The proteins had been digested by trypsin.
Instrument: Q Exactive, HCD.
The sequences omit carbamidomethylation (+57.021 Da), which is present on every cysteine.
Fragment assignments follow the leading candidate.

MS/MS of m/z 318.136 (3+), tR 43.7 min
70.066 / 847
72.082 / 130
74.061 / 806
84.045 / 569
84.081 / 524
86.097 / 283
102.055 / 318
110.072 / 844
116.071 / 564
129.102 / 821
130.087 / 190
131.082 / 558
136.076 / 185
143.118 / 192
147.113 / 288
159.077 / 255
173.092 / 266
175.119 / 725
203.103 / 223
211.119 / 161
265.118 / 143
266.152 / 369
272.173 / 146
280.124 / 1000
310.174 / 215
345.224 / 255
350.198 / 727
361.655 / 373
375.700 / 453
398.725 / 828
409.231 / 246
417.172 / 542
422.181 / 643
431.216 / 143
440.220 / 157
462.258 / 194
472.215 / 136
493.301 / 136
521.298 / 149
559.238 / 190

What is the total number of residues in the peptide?
Its length is 7 residues.

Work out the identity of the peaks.
a1 74.061, immonium E-H2O 84.045, immonium E 102.055, immonium H 110.072, immonium Y 136.076, y1 175.119, a2 203.103, y4^2 280.124, y5^2 361.655, y6-H2O^2 417.172, y3 422.181, y4 559.238

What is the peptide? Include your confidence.
- TEYHCSR, probability 99%

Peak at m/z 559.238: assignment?
m/z 559.238 = y4; the last 4 residues (HCSR), charge 1+.

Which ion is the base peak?
m/z 280.124 corresponds to y4^2, i.e. the last 4 residues (HCSR), charge 2+.

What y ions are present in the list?
y1, y3, y4 and y5.